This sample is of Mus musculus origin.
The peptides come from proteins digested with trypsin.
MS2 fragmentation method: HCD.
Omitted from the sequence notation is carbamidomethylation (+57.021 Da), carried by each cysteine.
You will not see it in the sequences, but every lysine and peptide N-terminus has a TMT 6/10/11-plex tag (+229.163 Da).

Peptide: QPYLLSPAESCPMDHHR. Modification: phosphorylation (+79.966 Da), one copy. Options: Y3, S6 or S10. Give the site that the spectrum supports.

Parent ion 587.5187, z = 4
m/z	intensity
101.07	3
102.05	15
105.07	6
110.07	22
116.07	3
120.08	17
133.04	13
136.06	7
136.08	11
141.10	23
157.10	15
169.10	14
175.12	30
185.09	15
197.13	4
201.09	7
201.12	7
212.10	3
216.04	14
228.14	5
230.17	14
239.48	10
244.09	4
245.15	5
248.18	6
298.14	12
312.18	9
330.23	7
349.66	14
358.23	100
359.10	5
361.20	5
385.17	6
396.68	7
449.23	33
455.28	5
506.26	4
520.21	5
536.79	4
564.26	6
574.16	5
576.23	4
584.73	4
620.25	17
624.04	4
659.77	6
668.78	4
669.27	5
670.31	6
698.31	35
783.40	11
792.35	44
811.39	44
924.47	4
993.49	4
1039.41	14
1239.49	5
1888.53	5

The site that agrees with b3 at 698.31, b4 at 811.39 and b5 at 924.47 is Y3 and not S6. Compatible with y10^2+ at 620.25, b3 at 698.31 and b4 at 811.39: Y3. Not compatible: S10. The modification resides on Y3; written in full, QPY[Phospho]LLSPAESCPMDHHR.

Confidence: 0.99
Annotated peaks:
imm(Q)	101.07
imm(E)	102.05
imm(H)	110.07
imm(C(cam))	133.04
imm(Y)	136.08
internal PA-CO	141.10
internal SP-CO	157.10
internal PA	169.10
y1	175.12
internal SP	185.09
internal AE	201.09
internal LS	201.12
imm(Y(ph))	216.04
intact tag	230.17
internal PAE	298.14
y2	312.18
a1	330.23
b1	358.23
internal SPAE	385.17
y6^2+	396.68
y3	449.23
b2	455.28
y8^2+	520.21
y4	564.26
y9^2+	584.73
y10^2+	620.25
y11-H2O^2+	659.77
y11^2+	668.78
a3	670.31
b3	698.31
a4	783.40
y6	792.35
b4	811.39
b5	924.47
b6-H2O	993.49
y8	1039.41
y10	1239.49